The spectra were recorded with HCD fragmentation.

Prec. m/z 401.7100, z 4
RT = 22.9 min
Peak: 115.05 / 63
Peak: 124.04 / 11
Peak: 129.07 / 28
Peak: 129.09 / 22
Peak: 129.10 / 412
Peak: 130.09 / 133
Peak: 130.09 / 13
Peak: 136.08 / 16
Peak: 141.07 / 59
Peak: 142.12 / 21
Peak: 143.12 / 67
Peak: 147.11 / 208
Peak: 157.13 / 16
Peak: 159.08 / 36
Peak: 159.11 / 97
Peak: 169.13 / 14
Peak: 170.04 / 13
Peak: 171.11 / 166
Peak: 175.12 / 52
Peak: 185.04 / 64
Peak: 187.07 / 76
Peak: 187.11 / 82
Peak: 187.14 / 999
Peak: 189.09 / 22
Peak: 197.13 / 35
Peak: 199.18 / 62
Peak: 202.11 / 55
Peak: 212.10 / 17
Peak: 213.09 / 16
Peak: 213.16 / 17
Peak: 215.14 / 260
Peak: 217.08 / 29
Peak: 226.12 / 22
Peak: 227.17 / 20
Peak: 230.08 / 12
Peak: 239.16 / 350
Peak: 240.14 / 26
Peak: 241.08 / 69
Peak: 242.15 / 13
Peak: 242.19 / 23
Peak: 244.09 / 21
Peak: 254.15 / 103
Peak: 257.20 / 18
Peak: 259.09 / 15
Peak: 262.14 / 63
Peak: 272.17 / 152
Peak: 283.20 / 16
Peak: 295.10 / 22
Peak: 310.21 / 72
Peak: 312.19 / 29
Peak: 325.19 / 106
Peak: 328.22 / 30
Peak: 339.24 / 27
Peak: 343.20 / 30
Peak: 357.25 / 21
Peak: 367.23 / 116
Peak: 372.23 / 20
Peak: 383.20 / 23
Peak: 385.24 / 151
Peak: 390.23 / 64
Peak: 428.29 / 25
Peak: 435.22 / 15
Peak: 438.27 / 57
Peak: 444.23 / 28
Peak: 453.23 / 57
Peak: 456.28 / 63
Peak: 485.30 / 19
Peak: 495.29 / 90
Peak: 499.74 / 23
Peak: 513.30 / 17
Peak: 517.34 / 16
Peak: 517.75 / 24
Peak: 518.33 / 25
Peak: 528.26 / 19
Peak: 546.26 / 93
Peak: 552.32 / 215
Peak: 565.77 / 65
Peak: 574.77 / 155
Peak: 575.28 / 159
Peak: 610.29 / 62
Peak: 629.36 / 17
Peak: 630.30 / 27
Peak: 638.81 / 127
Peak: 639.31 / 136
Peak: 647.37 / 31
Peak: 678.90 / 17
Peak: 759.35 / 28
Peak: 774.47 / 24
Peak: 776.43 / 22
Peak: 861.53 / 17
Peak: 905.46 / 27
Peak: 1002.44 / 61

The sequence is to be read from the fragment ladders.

Given a precursor m/z of 401.7100 and a charge of 4+, the neutral mass equals 1602.811 Da.

y ions, from the C-terminus, starting at water plus a proton (19.018):
y1 147.11: +128.09 = K
y2 262.14: +115.03 = D
y3 390.23: +128.09 = K
y4 518.33: +128.10 = K
y5 647.37: +129.04 = E
y7 905.46: +258.09 = tentatively E + E
Remaining mass between the last y ion and MH+: 698.36 = an unread stretch

b ladder from the N-terminus, baseline proton = 1.007:
b2 215.14: +214.13 = a gap consistent with L/I + T
b3 328.22: +113.08 = L/I
b4 385.24: +57.02 = G
b5 456.28: +71.04 = A
b6 513.30: +57.02 = G

From b 513.30, y 905.46 and the neutral mass: 186.07 = a gap consistent with W, or A + D, or E + G

So far the sequence reads <214.13>LGAG<186.07><258.09>EKKDK, with masses in place of the unread parts. Each L may be isoleucine.

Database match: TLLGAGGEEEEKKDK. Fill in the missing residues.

214.13 = TL (calculated 214.132)
186.07 = GE (calculated 186.064)
258.09 = EE (calculated 258.085)
Its calculated mass is 1602.810 Da, and the precursor gives 1602.811.

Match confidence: near certain, 99%
Ion assignments: 115.05 = internal GG, 129.07 = internal GA, 129.10 = y1-H2O+, 130.09 = y1-NH3+, 143.12 = internal LG-CO, 147.11 = y1+, 159.08 = internal GE-CO, 171.11 = internal LG, 187.07 = internal GE, 187.11 = y3-NH3++, 187.14 = a2+, 197.13 = b2-H2O+, 199.18 = internal LL-CO, 215.14 = b2+, 227.17 = internal LL, 241.08 = internal EE-H2O, 242.15 = internal LGA, 244.09 = internal GGE, 257.20 = internal KK, 259.09 = internal EE, 262.14 = y2+, 310.21 = b3-H2O+, 328.22 = b3+, 357.25 = a4+, 367.23 = b4-H2O+, 372.23 = y3-H2O+, 385.24 = b4+, 390.23 = y3+, 428.29 = a5+, 438.27 = b5-H2O+, 444.23 = y7-H2O++, 453.23 = y7++, 456.28 = b5+, 495.29 = b6-H2O+, 513.30 = b6+, 517.75 = y8++, 518.33 = y4+, 546.26 = y9++, 552.32 = b7-H2O+, 565.77 = y10-H2O++, 574.77 = y10++, 575.28 = y10++ M+1, 610.29 = y11++, 629.36 = y5-H2O+, 638.81 = y12++, 639.31 = y12++ M+1, 647.37 = y5+, 905.46 = y7+